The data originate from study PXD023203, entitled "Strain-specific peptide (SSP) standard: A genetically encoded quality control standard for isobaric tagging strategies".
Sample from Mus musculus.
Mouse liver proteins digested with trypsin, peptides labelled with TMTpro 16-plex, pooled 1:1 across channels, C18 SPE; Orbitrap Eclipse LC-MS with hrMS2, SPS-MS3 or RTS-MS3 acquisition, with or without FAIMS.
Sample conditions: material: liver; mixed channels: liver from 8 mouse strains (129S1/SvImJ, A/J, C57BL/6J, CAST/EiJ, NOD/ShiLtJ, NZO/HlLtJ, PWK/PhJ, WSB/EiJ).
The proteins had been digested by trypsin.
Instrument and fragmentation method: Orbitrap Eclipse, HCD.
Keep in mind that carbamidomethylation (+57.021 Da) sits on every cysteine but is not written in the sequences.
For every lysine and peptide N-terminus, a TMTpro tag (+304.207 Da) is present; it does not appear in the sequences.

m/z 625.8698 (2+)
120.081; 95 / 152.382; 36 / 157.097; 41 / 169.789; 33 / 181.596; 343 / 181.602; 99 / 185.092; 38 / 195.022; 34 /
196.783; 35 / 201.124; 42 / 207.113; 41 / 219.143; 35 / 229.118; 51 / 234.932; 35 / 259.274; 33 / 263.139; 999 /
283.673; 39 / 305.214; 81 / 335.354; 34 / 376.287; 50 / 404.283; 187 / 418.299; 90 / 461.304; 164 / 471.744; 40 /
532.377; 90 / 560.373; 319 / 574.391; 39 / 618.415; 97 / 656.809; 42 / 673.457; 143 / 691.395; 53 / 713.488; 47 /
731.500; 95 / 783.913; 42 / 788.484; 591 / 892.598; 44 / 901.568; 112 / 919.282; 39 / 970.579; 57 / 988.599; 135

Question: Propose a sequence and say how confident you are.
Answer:
1. VGVIDLSPF [99%]

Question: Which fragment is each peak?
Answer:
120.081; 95 imm(F) / 152.382; 36 unknown / 157.097; 41 GV internal / 169.789; 33 unknown / 181.596; 343 unknown / 181.602; 99 unknown / 185.092; 38 SP internal / 195.022; 34 unknown /
196.783; 35 unknown / 201.124; 42 LS internal / 207.113; 41 unknown / 219.143; 35 unknown / 229.118; 51 ID internal / 234.932; 35 unknown / 259.274; 33 unknown / 263.139; 999 y_2+ /
283.673; 39 unknown / 305.214; 81 cleaved tag / 335.354; 34 unknown / 376.287; 50 a_1+ / 404.283; 187 b_1+ / 418.299; 90 unknown / 461.304; 164 b_2+ / 471.744; 40 unknown /
532.377; 90 a_3+ / 560.373; 319 b_3+ / 574.391; 39 unknown / 618.415; 97 unknown / 656.809; 42 unknown / 673.457; 143 b_4+ / 691.395; 53 unknown / 713.488; 47 unknown /
731.500; 95 unknown / 783.913; 42 unknown / 788.484; 591 b_5+ / 892.598; 44 unknown / 901.568; 112 b_6+ / 919.282; 39 unknown / 970.579; 57 unknown / 988.599; 135 b_7+